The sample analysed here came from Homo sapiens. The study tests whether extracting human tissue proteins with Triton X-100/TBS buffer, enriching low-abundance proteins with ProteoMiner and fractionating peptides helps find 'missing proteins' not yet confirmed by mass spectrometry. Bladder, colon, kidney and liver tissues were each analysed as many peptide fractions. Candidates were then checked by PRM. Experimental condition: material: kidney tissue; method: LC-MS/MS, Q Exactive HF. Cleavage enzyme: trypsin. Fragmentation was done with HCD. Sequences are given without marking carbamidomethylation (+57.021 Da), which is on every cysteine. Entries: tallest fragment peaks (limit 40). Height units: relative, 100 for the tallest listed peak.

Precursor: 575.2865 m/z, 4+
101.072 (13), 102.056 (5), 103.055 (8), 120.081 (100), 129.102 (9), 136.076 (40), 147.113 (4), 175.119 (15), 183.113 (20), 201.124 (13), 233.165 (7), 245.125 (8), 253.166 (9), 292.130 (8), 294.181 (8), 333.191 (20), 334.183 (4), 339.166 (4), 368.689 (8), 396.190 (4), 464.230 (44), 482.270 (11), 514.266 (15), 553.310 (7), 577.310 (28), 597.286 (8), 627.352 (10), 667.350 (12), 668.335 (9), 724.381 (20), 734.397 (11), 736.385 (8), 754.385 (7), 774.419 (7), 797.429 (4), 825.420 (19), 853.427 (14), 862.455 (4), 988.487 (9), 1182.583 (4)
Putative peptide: LRPDANSAYQDTLEFLMASR - almost certain, 99%
Theoretical neutral mass: 2297.1110 Da; Error: +2.5 ppm; Explained intensity: 75%; Cleavages seen: 13 of 19; Taxon: Homo sapiens
Fragment assignments: 101.07 imm(Q); 102.06 imm(E); 120.08 imm(F); 136.08 imm(Y); 175.12 y1; 245.13 y2-NH3; 253.17 b2-NH3; 292.13 internal YQ; 333.19 y3; 334.18 b6(2+); 368.69 b7-H2O(2+); 464.23 y4; 482.27 b4; 553.31 b5; 577.31 y5; 667.35 b6; 724.38 y6; 736.39 b7-H2O; 754.39 b7; 797.43 a8; 825.42 b8; 853.43 y7; 988.49 b9; 1182.58 y10